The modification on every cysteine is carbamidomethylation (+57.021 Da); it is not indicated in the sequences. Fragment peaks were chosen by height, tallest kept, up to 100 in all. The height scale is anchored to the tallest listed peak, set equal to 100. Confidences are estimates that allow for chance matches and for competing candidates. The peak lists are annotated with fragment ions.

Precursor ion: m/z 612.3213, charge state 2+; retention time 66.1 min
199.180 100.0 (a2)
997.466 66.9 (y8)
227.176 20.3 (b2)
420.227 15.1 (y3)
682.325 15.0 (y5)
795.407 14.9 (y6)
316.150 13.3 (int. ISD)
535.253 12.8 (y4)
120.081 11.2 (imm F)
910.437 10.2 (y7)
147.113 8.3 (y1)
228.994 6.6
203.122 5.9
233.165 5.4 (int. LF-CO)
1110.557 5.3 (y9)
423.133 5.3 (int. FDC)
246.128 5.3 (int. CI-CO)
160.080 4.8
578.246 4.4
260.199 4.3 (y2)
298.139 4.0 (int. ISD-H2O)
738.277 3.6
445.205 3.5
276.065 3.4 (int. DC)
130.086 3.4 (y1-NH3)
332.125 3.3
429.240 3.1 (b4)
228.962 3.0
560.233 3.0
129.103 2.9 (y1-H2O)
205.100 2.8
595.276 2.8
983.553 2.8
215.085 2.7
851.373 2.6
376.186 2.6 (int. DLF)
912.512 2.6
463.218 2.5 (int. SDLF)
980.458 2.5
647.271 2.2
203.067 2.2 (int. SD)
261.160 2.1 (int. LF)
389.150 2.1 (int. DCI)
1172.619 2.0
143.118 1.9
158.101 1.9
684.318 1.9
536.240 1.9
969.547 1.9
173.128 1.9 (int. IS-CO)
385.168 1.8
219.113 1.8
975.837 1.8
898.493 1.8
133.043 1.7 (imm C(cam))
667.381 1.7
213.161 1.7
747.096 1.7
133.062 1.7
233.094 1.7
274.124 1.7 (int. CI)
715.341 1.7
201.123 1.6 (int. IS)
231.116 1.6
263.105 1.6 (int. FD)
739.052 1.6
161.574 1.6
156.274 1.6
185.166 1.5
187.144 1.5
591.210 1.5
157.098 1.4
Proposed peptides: {"LISDLFDCIK": "secure, 99%"}
Share of listed intensity explained: 78%
Backbone bonds with an ion: 9 of 9
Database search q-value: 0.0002
Precursor neutral mass: 1222.628 Da

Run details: Conditions of this sample: organism: Metallosphaera javensis; material: whole cells; treatment: none (host monoculture). The enzyme used for digestion was trypsin. Note that the data were acquired on Orbitrap Exploris 480 with HCD fragmentation.